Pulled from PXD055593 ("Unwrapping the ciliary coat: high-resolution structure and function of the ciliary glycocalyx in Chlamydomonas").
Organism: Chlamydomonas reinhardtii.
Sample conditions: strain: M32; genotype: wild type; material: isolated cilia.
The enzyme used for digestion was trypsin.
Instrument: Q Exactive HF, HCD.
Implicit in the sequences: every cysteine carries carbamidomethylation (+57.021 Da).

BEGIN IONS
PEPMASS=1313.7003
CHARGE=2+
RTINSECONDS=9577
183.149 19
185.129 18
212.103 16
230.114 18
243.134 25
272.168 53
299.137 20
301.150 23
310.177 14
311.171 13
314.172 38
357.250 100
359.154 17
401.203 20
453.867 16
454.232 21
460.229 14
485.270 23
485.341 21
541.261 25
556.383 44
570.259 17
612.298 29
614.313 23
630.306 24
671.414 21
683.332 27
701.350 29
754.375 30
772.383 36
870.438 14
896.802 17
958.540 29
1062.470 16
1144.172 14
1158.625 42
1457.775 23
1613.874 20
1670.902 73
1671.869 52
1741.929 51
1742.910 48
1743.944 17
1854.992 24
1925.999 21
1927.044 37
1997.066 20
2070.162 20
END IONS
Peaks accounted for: 185.129 = internal AL | 212.103 = internal ASA-18 | 230.114 = internal ASA | 243.134 = internal LE | 301.150 = internal ASAA | 314.172 = internal ALE | 357.250 = y3 | 359.154 = internal EASA | 401.203 = b4 | 454.232 = b5-18 | 485.341 = y4 | 541.261 = b6-18 | 556.383 = y5 | 612.298 = b7-18 | 630.306 = b7 | 671.414 = y6 | 683.332 = b8-18 | 701.350 = b8 | 754.375 = b9-18 | 772.383 = b9 | 958.540 = y9 | 1158.625 = y11 | 1457.775 = y14 | 1613.874 = y16 | 1670.902 = y17 | 1741.929 = y18 | 1854.992 = y19 | 1925.999 = y20 | 1997.066 = y21
Assignment: SALEASAAALAGGVALDEAGVMDAKPLK [very strong]
Matched intensity: 66%
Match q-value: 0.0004
Protein: Flagellar associated protein (CHLRE_14g614850v5, A0A2K3CXH6)
Position in protein: 1896-1923
Taxon: Chlamydomonas reinhardtii
Order not fixed by the main ion series: S1-E4, A5-A7, G13-V14, A15-D17, E18-A19, G20-M22, P26-K28